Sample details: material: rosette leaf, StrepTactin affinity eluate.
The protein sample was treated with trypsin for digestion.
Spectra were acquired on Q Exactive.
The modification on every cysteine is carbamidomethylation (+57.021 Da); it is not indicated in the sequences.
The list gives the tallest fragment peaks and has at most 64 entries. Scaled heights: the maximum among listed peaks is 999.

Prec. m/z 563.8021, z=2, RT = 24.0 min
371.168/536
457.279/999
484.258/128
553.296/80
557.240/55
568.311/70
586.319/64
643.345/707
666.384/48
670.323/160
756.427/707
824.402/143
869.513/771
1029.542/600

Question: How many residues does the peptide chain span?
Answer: Number of residues: 11.

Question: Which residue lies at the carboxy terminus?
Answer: K, lysine.

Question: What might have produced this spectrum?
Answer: PCLIGEPGVGK (very strong, 99%)

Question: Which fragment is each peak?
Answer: b3 371.168 | y5 457.279 | b4 484.258 | y6-H2O 568.311 | y6 586.319 | y7 643.345 | b6 670.323 | y8 756.427 | b8 824.402 | y9 869.513 | y10 1029.542

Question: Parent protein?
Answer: Chaperone protein ClpC1, chloroplastic (CLPC1, Q9FI56), residues 298 to 308; it is shared, with other genes numbering 4.